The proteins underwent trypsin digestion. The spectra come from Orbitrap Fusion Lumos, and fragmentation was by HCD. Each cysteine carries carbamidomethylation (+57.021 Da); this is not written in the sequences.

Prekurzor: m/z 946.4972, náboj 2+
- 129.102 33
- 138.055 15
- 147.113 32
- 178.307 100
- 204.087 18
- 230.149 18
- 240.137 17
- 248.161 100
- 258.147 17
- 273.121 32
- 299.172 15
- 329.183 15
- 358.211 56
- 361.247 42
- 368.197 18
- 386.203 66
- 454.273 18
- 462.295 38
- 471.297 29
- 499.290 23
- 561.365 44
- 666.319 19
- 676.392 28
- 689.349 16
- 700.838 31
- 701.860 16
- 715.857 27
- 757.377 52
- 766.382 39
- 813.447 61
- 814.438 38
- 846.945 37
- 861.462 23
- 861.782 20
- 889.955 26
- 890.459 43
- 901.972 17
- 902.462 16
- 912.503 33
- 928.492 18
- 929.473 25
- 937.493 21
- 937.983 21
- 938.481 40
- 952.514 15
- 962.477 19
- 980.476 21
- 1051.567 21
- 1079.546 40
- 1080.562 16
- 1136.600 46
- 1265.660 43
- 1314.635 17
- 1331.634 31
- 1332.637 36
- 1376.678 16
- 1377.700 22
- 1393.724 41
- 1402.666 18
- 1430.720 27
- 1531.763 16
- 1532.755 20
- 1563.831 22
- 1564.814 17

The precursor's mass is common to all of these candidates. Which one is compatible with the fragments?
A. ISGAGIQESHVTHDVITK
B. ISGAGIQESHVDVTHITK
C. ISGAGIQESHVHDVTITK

C, sequence ISGAGIQESHVHDVTITK. Ion types: b and y; matched: 18 for A, 18 for B and 25 for C.

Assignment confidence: very strong
Fragment matches: y1-H2O at 129.102, y1 at 147.113, a3 at 230.149, b3-H2O at 240.137, y2 at 248.161, b3 at 258.147, internal SGAG at 273.121, internal GIQ at 299.172, b4 at 329.183, a5 at 358.211, y3 at 361.247, b5-H2O at 368.197, b5 at 386.203, y4 at 462.295, a6 at 471.297, b6 at 499.290, y5 at 561.365, b13++ at 666.319, y6 at 676.392, b14++ at 715.857, b15-H2O++ at 757.377, b15++ at 766.382, y7 at 813.447, y17++ at 889.955, y17++ isotope at 890.459, y8 at 912.503, precursor-H2O++ at 937.493, precursor-NH3++ at 937.983, precursor-NH3++ isotope at 938.481, b10-H2O at 962.477, b10 at 980.476, b11 at 1079.546, y10 at 1136.600, y11 at 1265.660, b13 at 1331.634, b13 isotope at 1332.637, y12-NH3 at 1376.678, y12 at 1393.724, b14 at 1430.720, b15 at 1531.763, b15 isotope at 1532.755, y14 at 1563.831